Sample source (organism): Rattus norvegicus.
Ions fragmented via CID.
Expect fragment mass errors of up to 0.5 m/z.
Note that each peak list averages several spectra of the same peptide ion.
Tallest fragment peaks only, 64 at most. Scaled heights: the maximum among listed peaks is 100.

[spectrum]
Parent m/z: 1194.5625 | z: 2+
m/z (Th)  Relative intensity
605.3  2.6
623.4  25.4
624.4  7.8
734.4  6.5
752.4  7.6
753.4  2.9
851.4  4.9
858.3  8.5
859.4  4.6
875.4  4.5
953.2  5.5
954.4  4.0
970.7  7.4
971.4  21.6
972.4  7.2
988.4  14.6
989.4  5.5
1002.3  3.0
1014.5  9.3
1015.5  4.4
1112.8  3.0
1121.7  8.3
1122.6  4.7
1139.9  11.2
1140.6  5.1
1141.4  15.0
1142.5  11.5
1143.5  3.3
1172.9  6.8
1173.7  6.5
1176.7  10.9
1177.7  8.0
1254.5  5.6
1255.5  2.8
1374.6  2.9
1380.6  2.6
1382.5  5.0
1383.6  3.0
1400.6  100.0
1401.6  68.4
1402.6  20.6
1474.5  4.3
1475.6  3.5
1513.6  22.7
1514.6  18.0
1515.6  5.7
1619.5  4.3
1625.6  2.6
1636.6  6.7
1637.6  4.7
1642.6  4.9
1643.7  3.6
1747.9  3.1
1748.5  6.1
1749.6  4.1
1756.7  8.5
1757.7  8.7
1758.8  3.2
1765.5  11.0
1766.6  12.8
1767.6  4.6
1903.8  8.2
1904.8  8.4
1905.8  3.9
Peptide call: GAQEVFNELPC(+57.02)EYVEPHELK
Confidence: firm
Mods: carbamidomethylation on C11; Protein: Alpha-aminoadipic semialdehyde synthase, mitochondrial (Aass, A2VCW9); Species: Rattus norvegicus; Residues whose order the peaks leave open: G1-V5, P10-E12, P16-K20
Identified fragments:
605.3,y5-H2O
623.4,y5
624.4,y5 iso1
734.4,y6-H2O
752.4,y6
753.4,y6 iso1
851.4,y7
858.3,b8-NH3
859.4,b8-NH3 iso1
875.4,b8
971.4,b9-NH3
972.4,b9-NH3 iso1
988.4,b9
989.4,b9 iso1
1014.5,y8
1015.5,y8 iso1
1121.7,b19^2 or y18-H2O^2
1374.6,b12
1382.5,y11-H2O
1400.6,y11
1401.6,y11 iso1
1513.6,y12
1514.6,y12 iso1
1619.5,b14-NH3
1625.6,y13-NH3
1636.6,b14
1637.6,b14 iso1
1642.6,y13
1643.7,y13 iso1
1756.7,y14
1757.7,y14 iso1
1765.5,b15
1766.6,b15 iso1
1903.8,y15
1904.8,y15 iso1